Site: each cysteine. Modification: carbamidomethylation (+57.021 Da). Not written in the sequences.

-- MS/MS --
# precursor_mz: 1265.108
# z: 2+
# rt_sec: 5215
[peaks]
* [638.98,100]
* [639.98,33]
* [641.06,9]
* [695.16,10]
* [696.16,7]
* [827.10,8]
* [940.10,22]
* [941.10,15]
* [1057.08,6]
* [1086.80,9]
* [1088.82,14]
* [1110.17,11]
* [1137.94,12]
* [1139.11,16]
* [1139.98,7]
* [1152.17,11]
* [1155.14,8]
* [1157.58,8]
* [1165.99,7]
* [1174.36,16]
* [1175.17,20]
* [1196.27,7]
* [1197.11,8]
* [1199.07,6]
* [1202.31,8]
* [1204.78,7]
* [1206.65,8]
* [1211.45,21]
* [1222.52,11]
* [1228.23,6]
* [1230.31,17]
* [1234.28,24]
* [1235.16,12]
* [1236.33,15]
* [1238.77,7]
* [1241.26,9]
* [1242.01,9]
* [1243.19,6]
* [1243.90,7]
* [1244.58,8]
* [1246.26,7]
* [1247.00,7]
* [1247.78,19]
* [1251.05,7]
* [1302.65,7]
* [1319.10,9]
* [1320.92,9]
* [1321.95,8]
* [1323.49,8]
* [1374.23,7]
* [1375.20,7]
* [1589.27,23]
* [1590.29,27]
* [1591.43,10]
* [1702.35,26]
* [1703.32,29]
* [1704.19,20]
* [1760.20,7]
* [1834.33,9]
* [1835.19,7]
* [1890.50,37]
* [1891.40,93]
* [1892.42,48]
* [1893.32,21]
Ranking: {"IEHTDVPLSYYTGILGMPGMTAY": 0.70, "IEHTDVPLSYYTGLLGMPGMTAY": 0.25}
Mass alone cannot separate the I and L versions.
What each peak is for the leading candidate: {"y6": 638.98, "y6 13C": 639.98, "b6": 695.16, "y8": 827.10, "y9": 940.10, "y9 13C": 941.10, "y11": 1110.17, "b21(2+)": 1139.11, "b10": 1155.14, "b22(2+)": 1174.36, "y12": 1211.45, "b17": 1890.50}

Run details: Enzyme used for proteolysis: trypsin. Fragmentation used: CID. Fragments were measured at unit resolution, so match them within 0.5 m/z.